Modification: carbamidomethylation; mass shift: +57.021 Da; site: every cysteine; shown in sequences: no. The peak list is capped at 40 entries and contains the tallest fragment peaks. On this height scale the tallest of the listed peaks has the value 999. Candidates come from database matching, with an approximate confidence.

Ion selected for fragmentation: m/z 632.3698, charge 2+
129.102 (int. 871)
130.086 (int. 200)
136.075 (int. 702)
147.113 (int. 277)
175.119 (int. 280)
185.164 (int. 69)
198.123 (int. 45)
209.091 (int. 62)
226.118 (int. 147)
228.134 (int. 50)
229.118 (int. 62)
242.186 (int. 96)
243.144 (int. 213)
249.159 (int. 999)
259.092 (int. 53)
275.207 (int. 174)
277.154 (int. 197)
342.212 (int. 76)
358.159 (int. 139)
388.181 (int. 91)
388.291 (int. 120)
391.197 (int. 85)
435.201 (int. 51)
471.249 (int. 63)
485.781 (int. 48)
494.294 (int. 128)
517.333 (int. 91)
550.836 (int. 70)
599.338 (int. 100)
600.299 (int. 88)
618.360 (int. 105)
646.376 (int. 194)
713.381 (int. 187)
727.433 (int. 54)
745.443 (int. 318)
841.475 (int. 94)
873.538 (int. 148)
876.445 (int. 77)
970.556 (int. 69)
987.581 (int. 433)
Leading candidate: YINKVEELKK [99%]
Modified residues: none | Chemical formula: C58H98N14O17 | Error: +1.3 ppm | Bonds covered: 9 of 9 | Protein: Acyl-CoA-binding protein (DBI, P07108) | Location: 74-83 | Observed mass: 1262.725 Da | Residues whose order the peaks leave open: none
Assignments:
129.102 y1-H2O+
130.086 y1-NH3+
136.075 Imm-Y
147.113 y1+
228.134 int(IN)
229.118 int(VE)
242.186 int(LK)
243.144 int(NK)
249.159 a2+
259.092 int(EE)
275.207 y2+
277.154 b2+
342.212 int(NKV)
358.159 int(VEE)
388.291 y3+
391.197 b3+
485.781 y8-NH3++
494.294 y8++
517.333 y4+
550.836 y9++
618.360 b5+
646.376 y5+
727.433 y6-H2O+
745.443 y6+
873.538 y7+
876.445 b7+
970.556 y8-NH3+
987.581 y8+

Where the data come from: Sample origin: Homo sapiens. Sample details: clinical group: histologically normal; time: fetal; material: liver; extract: basic reversed-phase peptide fractionation; method: basic reversed-phase fractionation, LTQ Orbitrap Elite; fraction: 25. Fragmentation = HCD.